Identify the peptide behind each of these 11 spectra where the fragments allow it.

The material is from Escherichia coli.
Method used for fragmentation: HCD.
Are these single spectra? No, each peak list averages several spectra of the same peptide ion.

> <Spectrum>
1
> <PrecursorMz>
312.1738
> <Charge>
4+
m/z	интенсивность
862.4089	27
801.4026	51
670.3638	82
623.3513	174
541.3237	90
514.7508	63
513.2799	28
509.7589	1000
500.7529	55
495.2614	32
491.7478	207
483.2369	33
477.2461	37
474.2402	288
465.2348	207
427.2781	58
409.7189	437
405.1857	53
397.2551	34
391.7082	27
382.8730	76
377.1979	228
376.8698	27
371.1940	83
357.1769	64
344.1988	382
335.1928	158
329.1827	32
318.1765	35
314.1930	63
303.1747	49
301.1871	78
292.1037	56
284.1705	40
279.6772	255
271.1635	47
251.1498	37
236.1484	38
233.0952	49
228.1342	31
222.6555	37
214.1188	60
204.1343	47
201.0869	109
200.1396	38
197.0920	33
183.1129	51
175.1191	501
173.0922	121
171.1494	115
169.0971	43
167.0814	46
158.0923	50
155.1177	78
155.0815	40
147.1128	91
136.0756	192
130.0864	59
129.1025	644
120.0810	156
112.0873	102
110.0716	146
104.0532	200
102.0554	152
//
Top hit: VKAEMENLRR
Posterior probability: 99%
Molecular formula: C51H92N18O16S
Calculated monoisotopic mass: 1244.6659 Da
What each peak is: 175.1191 [y_1], 222.6555 [y_3++], 279.6772 [y_4++], 344.1988 [y_5++], 409.7189 [y_6++], 474.2402 [y_7++], 509.7589 [y_8++], 382.8730 [y_9+++], 158.0923 [y_1-NH3], 314.1930 [y_2-NH3], 427.2781 [y_3-NH3], 541.3237 [y_4-NH3], 271.1635 [y_4-NH3++], 670.3638 [y_5-NH3], 335.1928 [y_5-H2O++], 801.4026 [y_6-NH3], 465.2348 [y_7-H2O++], 500.7529 [y_8-H2O++], 173.0922 [AE-CO internal], 200.1396 [KA internal], 201.0869 [AE internal], 228.1342 [NL internal], 329.1827 [KAE internal], 357.1769 [ENL internal], 513.2799 [ENLR internal], 102.0554 [imm E], 104.0532 [imm M], 112.0873 [imm R-NH3]

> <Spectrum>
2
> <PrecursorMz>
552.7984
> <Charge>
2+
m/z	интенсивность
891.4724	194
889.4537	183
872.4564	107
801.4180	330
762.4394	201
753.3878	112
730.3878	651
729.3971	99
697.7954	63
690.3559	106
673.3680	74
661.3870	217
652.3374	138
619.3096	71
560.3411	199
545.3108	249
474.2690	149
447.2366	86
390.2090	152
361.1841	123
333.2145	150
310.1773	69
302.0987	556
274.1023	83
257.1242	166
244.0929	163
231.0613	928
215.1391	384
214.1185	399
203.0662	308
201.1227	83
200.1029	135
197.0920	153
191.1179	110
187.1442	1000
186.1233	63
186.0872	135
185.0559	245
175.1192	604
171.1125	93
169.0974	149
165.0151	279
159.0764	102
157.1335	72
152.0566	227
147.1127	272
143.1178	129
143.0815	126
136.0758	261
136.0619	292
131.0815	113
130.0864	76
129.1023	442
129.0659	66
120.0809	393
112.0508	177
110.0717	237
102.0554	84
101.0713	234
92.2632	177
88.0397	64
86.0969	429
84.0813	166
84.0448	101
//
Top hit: VNETTGAVSVK
Posterior probability: 90%
Molecular formula: C46H81N13O18
Calculated monoisotopic mass: 1103.5823 Da
What each peak is: 147.1127 [y_1], 333.2145 [y_3], 560.3411 [y_6], 661.3870 [y_7], 762.4394 [y_8], 891.4724 [y_9], 214.1185 [b_2], 129.1023 [y_1-H2O], 130.0864 [y_1-NH3], 197.0920 [b_2-NH3], 186.1233 [a_2], 84.0448 [imm E-H2O], 84.0813 [imm K-NH3], 102.0554 [imm E]

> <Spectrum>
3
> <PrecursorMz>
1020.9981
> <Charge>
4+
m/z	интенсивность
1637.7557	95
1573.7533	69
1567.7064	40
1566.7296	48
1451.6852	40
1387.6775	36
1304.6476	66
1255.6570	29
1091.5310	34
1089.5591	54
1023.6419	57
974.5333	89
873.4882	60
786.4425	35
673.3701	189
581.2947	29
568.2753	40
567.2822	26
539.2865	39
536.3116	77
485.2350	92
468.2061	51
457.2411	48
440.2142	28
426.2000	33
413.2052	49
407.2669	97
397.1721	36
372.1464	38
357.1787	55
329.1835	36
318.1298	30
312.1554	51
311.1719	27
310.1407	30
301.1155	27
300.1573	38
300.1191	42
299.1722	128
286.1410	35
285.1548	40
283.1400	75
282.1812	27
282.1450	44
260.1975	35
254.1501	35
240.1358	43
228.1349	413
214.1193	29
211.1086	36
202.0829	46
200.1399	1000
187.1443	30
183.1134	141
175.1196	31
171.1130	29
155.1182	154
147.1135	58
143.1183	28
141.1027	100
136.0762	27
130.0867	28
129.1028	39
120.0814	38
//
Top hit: VEGAFQASNKN(deam)IADAVNSVLTDTIADMSQDTSIHEFIK
Posterior probability: 30%
Alternatives: VEGAFQASNKNIADAVN(deam)SVLTDTIADMSQDTSIHEFIK (prob. 30%); VEGAFQASN(deam)KNIADAVNSVLTDTIADMSQDTSIHEFIK (prob. 30%)
Same sequence; the site is what is uncertain.
What each peak is, assuming the first: 147.1135 [y_1], 260.1975 [y_2], 407.2669 [y_3], 536.3116 [y_4], 673.3701 [y_5], 873.4882 [y_7], 974.5333 [y_8], 1089.5591 [y_9], 1304.6476 [y_11], 286.1410 [b_3], 357.1787 [b_4], 129.1028 [y_1-H2O], 130.0867 [y_1-NH3], 211.1086 [b_2-H2O], 329.1835 [a_4], 285.1548 [AVN internal], 300.1191 [TDT-H2O internal], 300.1573 [N(deam)IA internal], 318.1298 [TDT internal], 120.0814 [imm F]

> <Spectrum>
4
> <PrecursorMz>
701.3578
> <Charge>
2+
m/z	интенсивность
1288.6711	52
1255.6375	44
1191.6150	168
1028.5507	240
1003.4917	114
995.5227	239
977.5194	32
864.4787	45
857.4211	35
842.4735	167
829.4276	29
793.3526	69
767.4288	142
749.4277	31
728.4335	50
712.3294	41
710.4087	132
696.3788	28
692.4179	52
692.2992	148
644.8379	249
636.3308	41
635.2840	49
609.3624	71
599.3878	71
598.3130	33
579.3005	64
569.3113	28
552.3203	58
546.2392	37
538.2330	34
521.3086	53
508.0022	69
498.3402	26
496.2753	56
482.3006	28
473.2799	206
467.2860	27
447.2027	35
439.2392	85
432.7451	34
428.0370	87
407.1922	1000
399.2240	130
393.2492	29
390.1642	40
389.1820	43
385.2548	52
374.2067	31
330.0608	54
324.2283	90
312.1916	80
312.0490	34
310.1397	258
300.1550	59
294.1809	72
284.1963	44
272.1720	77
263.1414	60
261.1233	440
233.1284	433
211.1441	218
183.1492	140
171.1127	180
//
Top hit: VALDPLTGPMPYQ
Posterior probability: 99%
Molecular formula: C64H100N14O19S
Calculated monoisotopic mass: 1400.7010 Da
What each peak is: 310.1397 [y_2], 407.1922 [y_3], 538.2330 [y_4], 635.2840 [y_5], 793.3526 [y_7], 1003.4917 [y_9], 171.1127 [b_2], 284.1963 [b_3], 399.2240 [b_4], 496.2753 [b_5], 609.3624 [b_6], 710.4087 [b_7], 767.4288 [b_8], 864.4787 [b_9], 995.5227 [b_10], 1255.6375 [b_12], 389.1820 [y_3-H2O], 390.1642 [y_3-NH3], 977.5194 [b_10-H2O], 183.1492 [PL-CO internal], 211.1441 [PL internal], 233.1284 [PY-CO internal], 261.1233 [PY internal], 294.1809 [PLT-H2O internal], 300.1550 [ALD internal], 312.1916 [PLT internal]

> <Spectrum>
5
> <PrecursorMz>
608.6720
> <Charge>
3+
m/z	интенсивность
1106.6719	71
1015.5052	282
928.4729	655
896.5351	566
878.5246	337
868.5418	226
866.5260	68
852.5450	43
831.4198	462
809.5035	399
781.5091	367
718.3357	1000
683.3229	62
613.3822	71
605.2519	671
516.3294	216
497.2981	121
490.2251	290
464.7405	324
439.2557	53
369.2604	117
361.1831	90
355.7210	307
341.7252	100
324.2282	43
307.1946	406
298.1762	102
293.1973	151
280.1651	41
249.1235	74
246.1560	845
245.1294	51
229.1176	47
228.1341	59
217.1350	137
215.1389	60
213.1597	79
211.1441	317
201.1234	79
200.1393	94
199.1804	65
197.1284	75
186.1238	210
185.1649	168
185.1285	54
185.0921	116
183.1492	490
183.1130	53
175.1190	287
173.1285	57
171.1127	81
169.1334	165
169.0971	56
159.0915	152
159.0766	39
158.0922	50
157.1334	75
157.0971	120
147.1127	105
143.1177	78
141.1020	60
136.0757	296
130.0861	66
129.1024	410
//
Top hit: VLRFPPVSPLLDEDAR
Posterior probability: 99%
Molecular formula: C83H134N22O24
Calculated monoisotopic mass: 1822.9941 Da
What each peak is: 175.1190 [y_1], 246.1560 [y_2], 361.1831 [y_3], 490.2251 [y_4], 605.2519 [y_5], 718.3357 [y_6], 831.4198 [y_7], 928.4729 [y_8], 464.7405 [y_8++], 1015.5052 [y_9], 213.1597 [b_2], 369.2604 [b_3], 516.3294 [b_4], 613.3822 [b_5], 307.1946 [b_5++], 355.7210 [b_6++], 809.5035 [b_7], 896.5351 [b_8], 497.2981 [b_9++], 1106.6719 [b_10], 158.0922 [y_1-NH3], 878.5246 [b_8-H2O], 185.1649 [a_2], 781.5091 [a_7], 868.5418 [a_8], 157.0971 [SP-CO internal], 169.1334 [PV-CO internal], 183.1492 [PL-CO internal], 185.0921 [SP internal], 197.1284 [PV internal], 201.1234 [LD-CO internal], 211.1441 [PL internal], 217.1350 [FP-CO internal], 229.1176 [LD internal], 245.1294 [FP internal], 280.1651 [SPL-H2O internal], 298.1762 [SPL internal], 324.2282 [PLL internal], 439.2557 [PLLD internal], 683.3229 [PLLDED internal]

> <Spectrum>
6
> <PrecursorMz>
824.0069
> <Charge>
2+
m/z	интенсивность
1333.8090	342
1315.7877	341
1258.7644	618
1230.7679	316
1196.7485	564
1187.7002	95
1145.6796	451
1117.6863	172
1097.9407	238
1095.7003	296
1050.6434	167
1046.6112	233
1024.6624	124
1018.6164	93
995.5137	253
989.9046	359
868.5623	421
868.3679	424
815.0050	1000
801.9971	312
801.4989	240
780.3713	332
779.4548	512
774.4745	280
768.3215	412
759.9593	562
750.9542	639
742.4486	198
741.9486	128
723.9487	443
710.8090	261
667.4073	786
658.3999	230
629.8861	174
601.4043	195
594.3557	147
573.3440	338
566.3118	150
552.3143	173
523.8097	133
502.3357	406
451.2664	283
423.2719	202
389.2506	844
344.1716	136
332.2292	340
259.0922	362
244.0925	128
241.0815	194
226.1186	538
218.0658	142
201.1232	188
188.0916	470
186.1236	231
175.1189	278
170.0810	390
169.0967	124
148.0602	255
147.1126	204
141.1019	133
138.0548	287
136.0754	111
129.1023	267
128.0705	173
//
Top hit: VTIHTARPGIVIGKKG
Posterior probability: 99%
Molecular formula: C74H131N23O19
Calculated monoisotopic mass: 1645.9992 Da
What each peak is: 332.2292 [y_3], 389.2506 [y_4], 502.3357 [y_5], 601.4043 [y_6], 868.5623 [y_9], 1024.6624 [y_10], 1095.7003 [y_11], 1196.7485 [y_12], 1333.8090 [y_13], 667.4073 [y_13++], 723.9487 [y_14++], 774.4745 [y_15++], 201.1232 [b_2], 451.2664 [b_4], 552.3143 [b_5], 779.4548 [b_7], 1046.6112 [b_10], 523.8097 [b_10++], 1145.6796 [b_11], 573.3440 [b_11++], 1258.7644 [b_12], 629.8861 [b_12++], 1315.7877 [b_13], 658.3999 [b_13++], 186.1236 [y_2-H2O], 423.2719 [a_4], 1018.6164 [a_10], 1117.6863 [a_11], 1230.7679 [a_12], 815.0050 [prec-H2O++]

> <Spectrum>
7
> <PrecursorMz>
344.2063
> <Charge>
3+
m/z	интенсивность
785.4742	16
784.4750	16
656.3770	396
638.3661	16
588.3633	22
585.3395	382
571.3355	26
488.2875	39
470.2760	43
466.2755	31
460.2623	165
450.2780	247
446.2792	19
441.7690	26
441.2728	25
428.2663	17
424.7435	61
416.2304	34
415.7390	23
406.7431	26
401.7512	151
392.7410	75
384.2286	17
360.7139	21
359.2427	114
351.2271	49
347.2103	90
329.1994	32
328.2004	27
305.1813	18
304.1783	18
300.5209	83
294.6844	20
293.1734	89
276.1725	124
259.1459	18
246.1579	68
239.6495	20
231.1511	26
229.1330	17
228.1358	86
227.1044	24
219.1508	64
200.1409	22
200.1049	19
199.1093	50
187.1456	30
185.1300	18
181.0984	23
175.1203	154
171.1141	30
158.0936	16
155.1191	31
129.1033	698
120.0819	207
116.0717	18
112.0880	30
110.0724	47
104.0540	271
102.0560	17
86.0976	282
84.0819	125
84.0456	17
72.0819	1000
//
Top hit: VFKAPELAR
Posterior probability: 99%
Molecular formula: C48H79N13O12
Calculated monoisotopic mass: 1029.5971 Da
What each peak is: 175.1203 [y_1], 246.1579 [y_2], 359.2427 [y_3], 488.2875 [y_4], 585.3395 [y_5], 293.1734 [y_5++], 656.3770 [y_6], 784.4750 [y_7], 392.7410 [y_7++], 466.2755 [y_8++], 446.2792 [b_4], 158.0936 [y_1-NH3], 470.2760 [y_4-H2O], 638.3661 [y_6-H2O], 229.1330 [b_2-H2O], 428.2663 [b_4-H2O], 384.2286 [b_7-H2O++], 219.1508 [a_2], 185.1300 [LA internal], 199.1093 [PE-CO internal], 200.1409 [KA internal], 227.1044 [PE internal], 276.1725 [FK internal], 347.2103 [FKA internal], 72.0819 [imm V], 84.0456 [imm E-H2O], 84.0819 [imm K-NH3], 86.0976 [imm L/I], 102.0560 [imm E], 112.0880 [imm R-NH3], 120.0819 [imm F], 785.4742 [y_7 13C]

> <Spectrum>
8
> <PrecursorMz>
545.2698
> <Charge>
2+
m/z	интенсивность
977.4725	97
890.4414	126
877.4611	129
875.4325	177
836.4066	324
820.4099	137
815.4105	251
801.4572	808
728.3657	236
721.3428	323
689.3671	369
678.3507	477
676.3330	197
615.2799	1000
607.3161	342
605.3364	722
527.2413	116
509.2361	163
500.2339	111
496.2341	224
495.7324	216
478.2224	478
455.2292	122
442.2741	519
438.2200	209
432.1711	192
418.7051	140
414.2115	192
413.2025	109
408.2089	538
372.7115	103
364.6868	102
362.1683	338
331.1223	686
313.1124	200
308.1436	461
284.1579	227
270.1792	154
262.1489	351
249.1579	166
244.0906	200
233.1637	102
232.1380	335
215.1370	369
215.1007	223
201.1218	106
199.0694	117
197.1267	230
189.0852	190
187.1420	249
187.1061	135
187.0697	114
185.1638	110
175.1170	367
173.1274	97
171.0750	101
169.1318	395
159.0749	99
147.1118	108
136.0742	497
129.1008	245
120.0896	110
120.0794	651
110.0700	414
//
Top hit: VDFIHSESR
Posterior probability: 99%
Molecular formula: C47H72N14O16
Calculated monoisotopic mass: 1088.5251 Da
What each peak is: 175.1170 [y_1], 262.1489 [y_2], 478.2224 [y_4], 615.2799 [y_5], 308.1436 [y_5++], 728.3657 [y_6], 364.6868 [y_6++], 875.4325 [y_7], 438.2200 [y_7++], 495.7324 [y_8++], 215.1007 [b_2], 362.1683 [b_3], 187.1061 [a_2], 110.0700 [imm H], 120.0794 [imm F], 496.2341 [y_8++ 13C]

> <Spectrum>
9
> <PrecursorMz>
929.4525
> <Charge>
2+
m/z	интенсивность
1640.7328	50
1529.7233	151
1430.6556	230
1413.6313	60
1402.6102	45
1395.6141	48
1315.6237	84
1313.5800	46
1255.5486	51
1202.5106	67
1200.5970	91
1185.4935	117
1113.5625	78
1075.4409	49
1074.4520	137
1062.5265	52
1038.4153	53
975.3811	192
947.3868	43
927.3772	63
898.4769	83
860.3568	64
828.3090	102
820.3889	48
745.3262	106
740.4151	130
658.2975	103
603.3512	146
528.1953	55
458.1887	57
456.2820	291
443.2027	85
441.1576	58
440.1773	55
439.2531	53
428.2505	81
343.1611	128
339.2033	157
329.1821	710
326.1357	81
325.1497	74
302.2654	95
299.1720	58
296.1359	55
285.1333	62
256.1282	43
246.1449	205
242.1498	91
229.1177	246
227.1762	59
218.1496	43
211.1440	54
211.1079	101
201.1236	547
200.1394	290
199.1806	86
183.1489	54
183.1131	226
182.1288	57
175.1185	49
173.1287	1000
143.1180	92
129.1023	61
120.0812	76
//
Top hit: TVQVDDSSQSAHFPLQV
Posterior probability: 99%
Molecular formula: C80H124N22O29
Calculated monoisotopic mass: 1856.8905 Da
What each peak is: 246.1449 [y_2], 456.2820 [y_4], 603.3512 [y_5], 740.4151 [y_6], 898.4769 [y_8], 1113.5625 [y_10], 1200.5970 [y_11], 1315.6237 [y_12], 1430.6556 [y_13], 1529.7233 [y_14], 201.1236 [b_2], 329.1821 [b_3], 428.2505 [b_4], 658.2975 [b_6], 1255.5486 [b_12], 1402.6102 [b_13], 229.1177 [y_2-NH3], 439.2531 [y_4-NH3], 1413.6313 [y_13-NH3], 820.3889 [y_15-H2O++], 183.1131 [b_2-H2O], 173.1287 [a_2], 183.1489 [PL-CO internal], 211.1440 [PL internal], 242.1498 [LQ internal], 285.1333 [HF internal], 296.1359 [SAH internal], 339.2033 [PLQ internal], 343.1611 [QVD internal], 443.2027 [SAHF internal], 458.1887 [QVDD internal], 120.0812 [imm F]

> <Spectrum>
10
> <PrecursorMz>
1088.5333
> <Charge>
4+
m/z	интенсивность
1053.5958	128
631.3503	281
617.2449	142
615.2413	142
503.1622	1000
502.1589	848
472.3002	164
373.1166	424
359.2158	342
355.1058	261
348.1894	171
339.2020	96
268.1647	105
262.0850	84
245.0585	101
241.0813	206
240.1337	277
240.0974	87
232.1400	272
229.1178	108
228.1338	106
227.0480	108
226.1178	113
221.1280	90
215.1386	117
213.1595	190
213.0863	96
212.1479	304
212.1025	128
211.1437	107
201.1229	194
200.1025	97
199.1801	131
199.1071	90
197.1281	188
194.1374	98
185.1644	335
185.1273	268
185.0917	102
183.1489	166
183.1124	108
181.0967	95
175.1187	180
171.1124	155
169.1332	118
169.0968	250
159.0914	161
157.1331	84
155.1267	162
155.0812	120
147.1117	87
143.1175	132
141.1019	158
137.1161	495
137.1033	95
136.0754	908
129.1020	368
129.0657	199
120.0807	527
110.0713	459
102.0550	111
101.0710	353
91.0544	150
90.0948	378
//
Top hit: VIYPAGQKQEQLAVTN(deam)NDENSTYLIQSWVENADGVKDGR
Posterior probability: 15%
Alternatives: VIYPAGQKQEQLAVTNN(deam)DENSTYLIQSWVENADGVKDGR (prob. 15%); VIYPAGQKQEQLAVTNNDEN(deam)STYLIQSWVENADGVKDGR (prob. 15%); VIYPAGQKQEQLAVTNNDENSTYLIQSWVEN(deam)ADGVKDGR (prob. 10%)
Same sequence; the site is what is uncertain.
What each peak is, assuming the first: 175.1187 [y_1], 232.1400 [y_2], 159.0914 [y_4+++], 631.3503 [y_6], 213.1595 [b_2], 185.1644 [a_2], 101.0710 [imm Q], 102.0550 [imm E], 136.0754 [imm Y]

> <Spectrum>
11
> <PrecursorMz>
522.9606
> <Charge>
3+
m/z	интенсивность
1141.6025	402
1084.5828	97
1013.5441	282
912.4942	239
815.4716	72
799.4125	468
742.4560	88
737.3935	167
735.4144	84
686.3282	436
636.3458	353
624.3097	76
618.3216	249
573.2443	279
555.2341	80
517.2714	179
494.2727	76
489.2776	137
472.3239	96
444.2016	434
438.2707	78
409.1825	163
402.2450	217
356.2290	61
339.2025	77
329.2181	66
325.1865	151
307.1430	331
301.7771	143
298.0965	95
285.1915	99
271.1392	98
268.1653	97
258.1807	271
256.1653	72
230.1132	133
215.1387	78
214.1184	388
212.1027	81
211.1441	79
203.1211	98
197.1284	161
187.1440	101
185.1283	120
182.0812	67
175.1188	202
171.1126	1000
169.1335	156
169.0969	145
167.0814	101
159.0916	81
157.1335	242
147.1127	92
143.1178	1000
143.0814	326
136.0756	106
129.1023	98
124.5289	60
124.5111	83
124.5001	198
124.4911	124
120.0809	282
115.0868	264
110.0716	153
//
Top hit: VAAALGATLLLEHC(cam)K
Posterior probability: 99%
Molecular formula: C69H119N19O20S
Calculated monoisotopic mass: 1565.8599 Da
What each peak is: 147.1127 [y_1], 307.1430 [y_2], 444.2016 [y_3], 573.2443 [y_4], 686.3282 [y_5], 799.4125 [y_6], 912.4942 [y_7], 1013.5441 [y_8], 1084.5828 [y_9], 1141.6025 [y_10], 171.1126 [b_2], 129.1023 [y_1-H2O], 555.2341 [y_4-H2O], 143.1178 [a_2], 115.0868 [AA-CO internal], 143.0814 [AA internal], 157.1335 [AL-CO internal], 185.1283 [AL internal], 187.1440 [TL-CO internal], 197.1284 [TL-H2O internal], 212.1027 [GAT-H2O internal], 214.1184 [AAA internal], 215.1387 [TL internal], 230.1132 [GAT internal], 256.1653 [AAL internal], 298.0965 [HC(cam) internal], 110.0716 [imm H]